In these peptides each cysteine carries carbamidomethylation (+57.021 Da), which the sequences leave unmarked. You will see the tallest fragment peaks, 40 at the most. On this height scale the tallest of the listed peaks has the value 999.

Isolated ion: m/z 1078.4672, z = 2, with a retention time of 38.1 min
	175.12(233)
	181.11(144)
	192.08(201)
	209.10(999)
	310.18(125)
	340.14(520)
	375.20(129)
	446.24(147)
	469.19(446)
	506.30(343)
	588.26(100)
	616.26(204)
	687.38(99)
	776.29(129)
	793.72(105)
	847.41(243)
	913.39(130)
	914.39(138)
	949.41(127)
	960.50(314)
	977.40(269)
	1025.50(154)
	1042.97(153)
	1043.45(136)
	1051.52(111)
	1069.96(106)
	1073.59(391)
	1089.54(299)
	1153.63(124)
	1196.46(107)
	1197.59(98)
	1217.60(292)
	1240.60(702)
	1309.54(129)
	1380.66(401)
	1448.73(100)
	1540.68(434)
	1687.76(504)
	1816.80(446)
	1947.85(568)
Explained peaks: 175.12 y1; 375.20 y3; 446.24 y4; 687.38 y6; 847.41 y7; 960.50 y8; 1089.54 y9; 1217.60 y10; 1380.66 y11; 1540.68 y12; 1687.76 y13; 1816.80 y14; 1947.85 y15; 209.10 b2; 340.14 b3; 469.19 b4; 616.26 b5; 776.29 b6; 1196.46 b9; 1309.54 b10; 181.11 a2; 588.26 a5; 1069.96 p-17^2+
Peptide: AHMEFCYQELCQLAAER (prob. 99%)
Modifications: only the fixed ones | Chemical formula: C91H138N26O29S3 | Monoisotopic mass: 2154.9285 Da | Precursor mass error: -4.0 ppm | Explained intensity: 67% | Bond coverage: 13 of 16 | Protein's organism: Homo sapiens | Observed mass: 2154.920 Da | Residues whose order the peaks leave open: A1-H2, Q12-L13, A15-E16

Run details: Organism of origin: Homo sapiens. Conditions of this sample: run type: fraction series; strain: Hep3B; material: cells; health: hepatocellular carcinoma; method: Q Exactive, data-dependent LC-MS/MS; fraction: fraction 6. The technique used to fragment the peptides was HCD.